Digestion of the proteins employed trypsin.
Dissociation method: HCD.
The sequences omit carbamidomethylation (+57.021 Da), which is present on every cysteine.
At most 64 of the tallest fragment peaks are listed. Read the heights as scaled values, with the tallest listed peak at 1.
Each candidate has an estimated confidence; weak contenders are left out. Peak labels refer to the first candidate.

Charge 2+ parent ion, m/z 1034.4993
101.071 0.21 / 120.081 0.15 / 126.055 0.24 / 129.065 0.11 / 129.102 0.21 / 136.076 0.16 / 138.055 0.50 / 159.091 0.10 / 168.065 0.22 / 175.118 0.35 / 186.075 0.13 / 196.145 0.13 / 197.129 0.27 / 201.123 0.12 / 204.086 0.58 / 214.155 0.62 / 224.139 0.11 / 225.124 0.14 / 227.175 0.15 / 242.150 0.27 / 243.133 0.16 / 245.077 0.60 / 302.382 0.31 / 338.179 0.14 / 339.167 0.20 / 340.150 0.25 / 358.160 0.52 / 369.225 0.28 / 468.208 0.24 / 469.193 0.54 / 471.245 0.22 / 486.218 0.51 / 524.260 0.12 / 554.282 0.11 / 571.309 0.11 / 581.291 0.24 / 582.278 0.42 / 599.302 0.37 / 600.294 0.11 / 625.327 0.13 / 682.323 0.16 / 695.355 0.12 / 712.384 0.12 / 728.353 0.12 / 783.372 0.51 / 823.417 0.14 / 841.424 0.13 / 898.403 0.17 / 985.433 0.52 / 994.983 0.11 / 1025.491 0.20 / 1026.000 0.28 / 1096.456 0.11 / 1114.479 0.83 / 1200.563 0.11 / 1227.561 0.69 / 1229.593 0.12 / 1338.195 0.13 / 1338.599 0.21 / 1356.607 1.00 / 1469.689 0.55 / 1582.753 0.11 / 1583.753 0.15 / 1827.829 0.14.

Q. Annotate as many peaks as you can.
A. a1 at 101.071 | imm(Y) at 136.076 | imm(W) at 159.091 | y1 at 175.118 | a2 at 214.155 | b2-H2O at 224.139 | b2-NH3 at 225.124 | LI internal at 227.175 | b2 at 242.150 | EL internal at 243.133 | DE internal at 245.077 | y2 at 338.179 | b3-H2O at 339.167 | b3-NH3 at 340.150 | IDE internal at 358.160 | b4-H2O at 468.208 | b4-NH3 at 469.193 | IDEL internal at 471.245 | b4 at 486.218 | y3 at 524.260 | a5 at 571.309 | b5-H2O at 581.291 | b5-NH3 at 582.278 | b5 at 599.302 | y5 at 682.323 | b6-NH3 at 695.355 | b6 at 712.384 | y6 at 783.372 | b7-H2O at 823.417 | b7 at 841.424 | y7 at 898.403 | y8 at 985.433 | precursor-H2O²⁺ at 1025.491 | precursor-H2O²⁺ isotope at 1026.000 | y9-H2O at 1096.456 | y9 at 1114.479 | y10 at 1227.561 | y11-H2O at 1338.599 | y11 at 1356.607 | y12 at 1469.689 | y13 at 1582.753 | y13 isotope at 1583.753

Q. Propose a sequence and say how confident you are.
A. QIDELIEIESDTGTWYR
Reliability: 0.99

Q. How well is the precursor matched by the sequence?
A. m/z calculated: 1034.4971. Resulting error: +2.1 ppm.

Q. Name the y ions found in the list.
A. y1, y2, y3, y5, y6, y7, y8, y9, y10, y11, y12 and y13.

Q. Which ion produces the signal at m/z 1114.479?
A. The ion y9 accounts for m/z 1114.479: the last 9 residues (ESDTGTWYR), charge 1+.

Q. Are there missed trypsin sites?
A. None present.